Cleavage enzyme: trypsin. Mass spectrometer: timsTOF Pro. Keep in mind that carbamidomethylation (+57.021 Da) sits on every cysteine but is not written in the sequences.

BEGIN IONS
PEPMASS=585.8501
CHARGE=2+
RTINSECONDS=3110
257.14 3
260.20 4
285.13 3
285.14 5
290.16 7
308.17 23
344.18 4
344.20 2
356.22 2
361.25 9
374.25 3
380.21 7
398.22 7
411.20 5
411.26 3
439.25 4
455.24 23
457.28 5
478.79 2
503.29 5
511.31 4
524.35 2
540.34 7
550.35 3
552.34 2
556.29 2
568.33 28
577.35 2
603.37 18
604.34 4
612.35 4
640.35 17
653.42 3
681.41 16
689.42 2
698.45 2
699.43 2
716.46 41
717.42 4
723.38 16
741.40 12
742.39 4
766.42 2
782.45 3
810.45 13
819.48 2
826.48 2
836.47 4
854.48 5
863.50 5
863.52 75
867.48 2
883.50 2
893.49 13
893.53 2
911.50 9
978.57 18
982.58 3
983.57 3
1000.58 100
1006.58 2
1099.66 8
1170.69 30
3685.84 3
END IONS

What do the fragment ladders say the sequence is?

Taking the precursor at m/z 585.8501 with its charge of 2+, we get a neutral mass of 1169.686 Da.

y series from the C-terminal end, starting value H2O + H+ (19.018):
y2 260.20: +241.18 = maybe K + L/I; order not shown
y3 361.25: +101.05 = T
y5 603.37: +242.12 = maybe E + L/I, or K + N, or N + Q; order not shown
y6 716.46: +113.09 = L/I
y7 863.52: +147.06 = F
y8 1000.58: +137.06 = H
y9 1099.66: +99.08 = V
Difference between MH+ and the last y ion: 71.03 = A

b ions, from the N-terminus, starting at a proton (1.007):
b ion 308.17: +307.16 = an unread stretch
b ion 455.24: +147.07 = F
b ion 568.33: +113.09 = L/I
b ion 681.41: +113.08 = L/I
b ion 810.45: +129.04 = E
b ion 911.50: +101.05 = T
MH+ - H2O - last b ion: 241.18 = maybe K + L/I; order not shown

These singly charged ions give only part of the sequence: AVHFLLET<gap 241.18>. Leu and Ile weigh the same, so both are written L.

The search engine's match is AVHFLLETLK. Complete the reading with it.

241.18 Da is LK, whose residues add up to 241.179.
Total: 1169.681 Da calculated, 1169.686 Da from the precursor.

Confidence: 0.99
Fragment annotation: 260.20 [y2] | 361.25 [y3] | 603.37 [y5] | 716.46 [y6] | 863.52 [y7] | 1000.58 [y8] | 1099.66 [y9] | 308.17 [b3] | 455.24 [b4] | 568.33 [b5] | 681.41 [b6] | 810.45 [b7] | 911.50 [b8] | 698.45 [y6-H2O] | 699.43 [y6-NH3] | 982.58 [y8-H2O] | 983.57 [y8-NH3] | 290.16 [b3-H2O] | 893.49 [b8-H2O] | 1006.58 [b9-H2O] | 540.34 [a5] | 653.42 [a6] | 883.50 [a8] | 1170.69 [p] | 257.14 [internal HF-CO] | 285.14 [internal HF] | 344.18 [internal LET] | 356.22 [internal LLE] | 374.25 [internal FLL] | 398.22 [internal HFL] | 503.29 [internal FLLE] | 511.31 [internal HFLL]